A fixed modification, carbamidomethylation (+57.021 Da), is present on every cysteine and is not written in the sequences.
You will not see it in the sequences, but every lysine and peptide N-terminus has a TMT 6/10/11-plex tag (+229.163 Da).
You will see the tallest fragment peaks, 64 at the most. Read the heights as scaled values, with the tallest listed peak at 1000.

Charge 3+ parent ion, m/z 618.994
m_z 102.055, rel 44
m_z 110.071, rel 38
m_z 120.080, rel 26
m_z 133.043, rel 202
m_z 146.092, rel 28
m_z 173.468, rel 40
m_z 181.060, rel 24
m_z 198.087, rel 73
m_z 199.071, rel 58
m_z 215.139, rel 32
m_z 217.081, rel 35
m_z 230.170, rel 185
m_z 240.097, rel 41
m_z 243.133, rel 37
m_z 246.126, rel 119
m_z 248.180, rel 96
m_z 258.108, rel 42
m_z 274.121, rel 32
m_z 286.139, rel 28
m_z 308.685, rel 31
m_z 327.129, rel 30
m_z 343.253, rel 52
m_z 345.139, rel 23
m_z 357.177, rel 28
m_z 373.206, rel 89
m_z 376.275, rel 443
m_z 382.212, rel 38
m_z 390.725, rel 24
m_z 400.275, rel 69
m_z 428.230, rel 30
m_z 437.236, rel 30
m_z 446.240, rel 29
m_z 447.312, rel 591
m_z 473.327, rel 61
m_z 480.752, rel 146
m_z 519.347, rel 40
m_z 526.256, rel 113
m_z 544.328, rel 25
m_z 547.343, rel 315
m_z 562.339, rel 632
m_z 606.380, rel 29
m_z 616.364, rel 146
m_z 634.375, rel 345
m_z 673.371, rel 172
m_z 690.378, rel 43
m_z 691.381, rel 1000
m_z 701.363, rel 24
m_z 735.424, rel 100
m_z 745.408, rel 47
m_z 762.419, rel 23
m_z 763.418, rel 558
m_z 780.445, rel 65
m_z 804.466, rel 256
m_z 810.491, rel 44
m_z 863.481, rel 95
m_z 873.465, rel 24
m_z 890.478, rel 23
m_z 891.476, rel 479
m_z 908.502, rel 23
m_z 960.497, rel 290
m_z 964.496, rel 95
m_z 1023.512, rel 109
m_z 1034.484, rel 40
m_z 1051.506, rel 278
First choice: LGFSEQCIEDAK [0.99]
Modified residues: only the fixed ones
Molecular formula: C75[13C]8H133N17[15N]2O26S
Matched intensity: 82%
Protein: Succinate--CoA ligase [ADP-forming] subunit beta, mitochondrial (CTHT_0005390, G0RY46)
Precursor neutral mass: 1853.960 Da
Residues whose order the peaks leave open: none
What each peak is:
m_z 102.055, rel 44, annotation E immonium
m_z 110.071, rel 38, annotation ?
m_z 120.080, rel 26, annotation F immonium
m_z 133.043, rel 202, annotation C(cam) immonium
m_z 146.092, rel 28, annotation ?
m_z 173.468, rel 40, annotation ?
m_z 181.060, rel 24, annotation ?
m_z 198.087, rel 73, annotation ?
m_z 199.071, rel 58, annotation int. SE-H2O
m_z 215.139, rel 32, annotation int. IE-CO
m_z 217.081, rel 35, annotation int. SE
m_z 230.170, rel 185, annotation intact tag
m_z 240.097, rel 41, annotation int. EQ-H2O
m_z 243.133, rel 37, annotation int. IE
m_z 246.126, rel 119, annotation int. CI-CO
m_z 248.180, rel 96, annotation ?
m_z 258.108, rel 42, annotation int. EQ
m_z 274.121, rel 32, annotation int. CI
m_z 286.139, rel 28, annotation ?
m_z 308.685, rel 31, annotation ?
m_z 327.129, rel 30, annotation int. SEQ-H2O
m_z 343.253, rel 52, annotation b1+
m_z 345.139, rel 23, annotation int. SEQ
m_z 357.177, rel 28, annotation ?
m_z 373.206, rel 89, annotation ?
m_z 376.275, rel 443, annotation y1+
m_z 382.212, rel 38, annotation ?
m_z 390.725, rel 24, annotation ?
m_z 400.275, rel 69, annotation b2+
m_z 428.230, rel 30, annotation ?
m_z 437.236, rel 30, annotation ?
m_z 446.240, rel 29, annotation ?
m_z 447.312, rel 591, annotation y2+
m_z 473.327, rel 61, annotation ?
m_z 480.752, rel 146, annotation ?
m_z 519.347, rel 40, annotation a3+
m_z 526.256, rel 113, annotation ?
m_z 544.328, rel 25, annotation y3-H2O+
m_z 547.343, rel 315, annotation b3+
m_z 562.339, rel 632, annotation y3+
m_z 606.380, rel 29, annotation a4+
m_z 616.364, rel 146, annotation b4-H2O+
m_z 634.375, rel 345, annotation b4+
m_z 673.371, rel 172, annotation y4-H2O+
m_z 690.378, rel 43, annotation ?
m_z 691.381, rel 1000, annotation y4+
m_z 701.363, rel 24, annotation ?
m_z 735.424, rel 100, annotation a5+
m_z 745.408, rel 47, annotation b5-H2O+
m_z 762.419, rel 23, annotation ?
m_z 763.418, rel 558, annotation b5+
m_z 780.445, rel 65, annotation ?
m_z 804.466, rel 256, annotation y5+
m_z 810.491, rel 44, annotation ?
m_z 863.481, rel 95, annotation a6+
m_z 873.465, rel 24, annotation b6-H2O+
m_z 890.478, rel 23, annotation ?
m_z 891.476, rel 479, annotation b6+
m_z 908.502, rel 23, annotation ?
m_z 960.497, rel 290, annotation ?
m_z 964.496, rel 95, annotation y6+
m_z 1023.512, rel 109, annotation a7+
m_z 1034.484, rel 40, annotation b7-NH3+
m_z 1051.506, rel 278, annotation b7+

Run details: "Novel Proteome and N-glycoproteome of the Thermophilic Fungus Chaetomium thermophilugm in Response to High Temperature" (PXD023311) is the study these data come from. The sample was taken from Thermochaetoides thermophila. Experimental condition: strain: CGMCC 3.17990; material: mycelium; medium: CCM medium; time: 3 days growth; temperature: 30, 50 and 55 °C mixed in one TMT set; fraction: 11. The enzyme used for digestion was trypsin. The spectra come from Q Exactive Plus, and fragmentation was by HCD.